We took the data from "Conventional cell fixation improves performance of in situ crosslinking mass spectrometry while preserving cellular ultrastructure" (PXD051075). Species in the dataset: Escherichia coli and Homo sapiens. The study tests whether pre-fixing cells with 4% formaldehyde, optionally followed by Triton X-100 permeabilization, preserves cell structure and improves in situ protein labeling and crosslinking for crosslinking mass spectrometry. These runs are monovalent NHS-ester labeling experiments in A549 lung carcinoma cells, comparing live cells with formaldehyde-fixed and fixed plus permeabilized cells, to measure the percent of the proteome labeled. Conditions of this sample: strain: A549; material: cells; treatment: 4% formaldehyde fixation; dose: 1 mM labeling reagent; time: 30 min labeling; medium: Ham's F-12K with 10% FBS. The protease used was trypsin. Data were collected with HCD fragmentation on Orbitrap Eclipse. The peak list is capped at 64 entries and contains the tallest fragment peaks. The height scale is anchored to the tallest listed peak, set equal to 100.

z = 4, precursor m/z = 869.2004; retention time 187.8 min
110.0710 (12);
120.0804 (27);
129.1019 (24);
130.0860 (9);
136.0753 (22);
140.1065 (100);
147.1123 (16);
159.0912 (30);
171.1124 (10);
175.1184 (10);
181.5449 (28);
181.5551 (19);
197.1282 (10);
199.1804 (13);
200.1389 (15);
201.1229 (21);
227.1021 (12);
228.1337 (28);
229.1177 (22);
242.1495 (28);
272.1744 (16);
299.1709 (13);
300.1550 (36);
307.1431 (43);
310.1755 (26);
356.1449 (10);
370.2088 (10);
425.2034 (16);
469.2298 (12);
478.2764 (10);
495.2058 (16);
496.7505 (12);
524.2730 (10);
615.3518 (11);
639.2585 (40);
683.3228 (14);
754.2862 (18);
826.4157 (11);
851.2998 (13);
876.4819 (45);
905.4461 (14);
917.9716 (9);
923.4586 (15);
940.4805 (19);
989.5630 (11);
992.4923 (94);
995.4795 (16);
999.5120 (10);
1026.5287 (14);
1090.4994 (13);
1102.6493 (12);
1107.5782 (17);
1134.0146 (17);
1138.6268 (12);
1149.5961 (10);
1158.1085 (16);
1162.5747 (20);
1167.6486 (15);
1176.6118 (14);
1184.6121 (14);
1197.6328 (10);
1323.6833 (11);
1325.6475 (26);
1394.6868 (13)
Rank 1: NIIHGSDSVK(+56.03)SAEKEISLWFK(+56.03)PEELVDYK
Confidence: 35%
Observed mass: 3472.772 Da
Fragment assignments: Imm-H at 110.07 | Imm-F at 120.08 | y1-H2O at 129.10 | y1-NH3 at 130.09 | Imm-Y at 136.08 | y1 at 147.11 | Imm-W at 159.09 | a2 at 200.14 | b2 at 228.13 | y2 at 310.18 | int. PEE at 356.14 | y3 at 425.20 | int. PEEL at 469.23 | b4 at 478.28 | y8++ at 496.75 | y4 at 524.27 | int. PEELVD at 683.32 | b15++ at 826.42 | b9-H2O at 905.45 | b9 at 923.46 | y8 at 992.49 | y25+++ at 999.51 | b10 at 1107.58 | b20++ at 1149.60 | y9 at 1176.61 | y10 at 1323.68 | b13 at 1394.69